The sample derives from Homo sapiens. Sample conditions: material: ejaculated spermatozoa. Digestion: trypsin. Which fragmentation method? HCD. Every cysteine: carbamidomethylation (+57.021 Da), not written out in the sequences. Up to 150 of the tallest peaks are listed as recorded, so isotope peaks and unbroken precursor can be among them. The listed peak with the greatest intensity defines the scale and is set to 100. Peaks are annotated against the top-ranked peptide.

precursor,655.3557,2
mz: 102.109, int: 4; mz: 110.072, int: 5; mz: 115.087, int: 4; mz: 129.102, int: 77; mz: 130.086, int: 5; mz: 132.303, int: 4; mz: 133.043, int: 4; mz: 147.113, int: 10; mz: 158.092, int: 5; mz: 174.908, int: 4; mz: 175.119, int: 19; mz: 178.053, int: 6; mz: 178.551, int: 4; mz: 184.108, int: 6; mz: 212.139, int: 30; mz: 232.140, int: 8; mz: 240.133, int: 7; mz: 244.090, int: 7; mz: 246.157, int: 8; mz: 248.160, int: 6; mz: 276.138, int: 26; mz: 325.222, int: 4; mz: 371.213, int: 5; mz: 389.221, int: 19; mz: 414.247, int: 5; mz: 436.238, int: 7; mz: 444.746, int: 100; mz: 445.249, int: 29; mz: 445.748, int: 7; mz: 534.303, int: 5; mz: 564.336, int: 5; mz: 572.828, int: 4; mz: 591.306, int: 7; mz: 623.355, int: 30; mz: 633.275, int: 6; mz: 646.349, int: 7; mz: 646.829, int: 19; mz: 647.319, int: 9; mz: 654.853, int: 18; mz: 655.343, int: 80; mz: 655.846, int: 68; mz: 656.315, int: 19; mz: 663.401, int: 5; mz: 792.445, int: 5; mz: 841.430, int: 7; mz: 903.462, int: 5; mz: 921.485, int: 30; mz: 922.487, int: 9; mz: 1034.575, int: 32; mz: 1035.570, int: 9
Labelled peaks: y1-H2O at 129.102, y1-NH3 at 130.086, y1 at 147.113, b2-CH4SO at 212.139, y2 at 248.160, b2 at 276.138, b3-CH4SO at 325.222, b3-H2O at 371.213, b3 at 389.221, y4 at 436.238, y5 at 564.336, y10-H2O^2+ at 572.828, precursor-CH4SO^2+ at 623.355, precursor-H2O^2+ at 646.349, y6 at 663.401, y7 at 792.445, y8 at 921.485, y8 13C at 922.487, y9 at 1034.575, y9 13C at 1035.570
Peptide: M[+15.9949]KIEEVKSTTK (prob. 99%)
PTMs: oxidation on M1; Chemical formula: C55H100N14O20S; Mass error: +0.7 ppm; Bonds covered: 8 of 10; Protein: RuvB-like 1 (RUVBL1, Q9Y265); Location: 1-11; Organism: Homo sapiens